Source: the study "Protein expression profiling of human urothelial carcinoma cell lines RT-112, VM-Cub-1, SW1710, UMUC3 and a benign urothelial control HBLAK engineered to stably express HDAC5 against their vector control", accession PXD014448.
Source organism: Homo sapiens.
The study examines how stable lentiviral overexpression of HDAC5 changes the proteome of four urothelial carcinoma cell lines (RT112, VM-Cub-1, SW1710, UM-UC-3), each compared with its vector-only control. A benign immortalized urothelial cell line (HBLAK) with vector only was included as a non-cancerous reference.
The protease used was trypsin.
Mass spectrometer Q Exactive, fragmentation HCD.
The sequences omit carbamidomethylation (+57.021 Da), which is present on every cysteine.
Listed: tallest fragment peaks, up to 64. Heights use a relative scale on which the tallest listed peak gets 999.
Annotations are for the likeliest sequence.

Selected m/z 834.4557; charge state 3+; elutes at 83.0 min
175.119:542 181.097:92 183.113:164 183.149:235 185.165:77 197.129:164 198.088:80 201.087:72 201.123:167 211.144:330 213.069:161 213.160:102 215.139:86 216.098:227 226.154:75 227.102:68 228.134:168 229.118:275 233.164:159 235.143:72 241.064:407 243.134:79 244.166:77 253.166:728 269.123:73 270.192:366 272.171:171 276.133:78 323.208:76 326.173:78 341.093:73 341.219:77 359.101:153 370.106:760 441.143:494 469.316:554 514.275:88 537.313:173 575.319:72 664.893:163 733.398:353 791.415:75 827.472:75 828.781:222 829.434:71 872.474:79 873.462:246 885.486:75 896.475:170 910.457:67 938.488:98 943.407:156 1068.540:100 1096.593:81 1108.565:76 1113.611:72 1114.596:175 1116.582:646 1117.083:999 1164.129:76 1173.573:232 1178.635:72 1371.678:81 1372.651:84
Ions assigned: 175.119 y1, 253.166 b2-NH3, 270.192 b2, 341.219 internal VQI, 664.893 y11 2+, 733.398 y6, 827.472 b7, 828.781 parent-NH3 3+, 829.434 y14-NH3 2+, 872.474 y7-NH3, 873.462 y15 2+, 1113.611 y9-NH3, 1116.582 y19 2+, 1117.083 y19 2+ iso1, 1164.129 b20 2+, 1173.573 b10
Peptide call: LRPLFEACGEVVQIRPIFSNR
ID confidence: 0.90
Molecular formula: C112H181N33O30S
Precursor mass error: +3.2 ppm
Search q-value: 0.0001
Protein match: Spliceosome associated factor 3, U4/U6 recycling protein (SART3, Q15020)
Precursor neutral mass: 2500.345 Da
Order taken from the database: L1-R2, P3-E6, C8-E10, V11-R15, P16-N20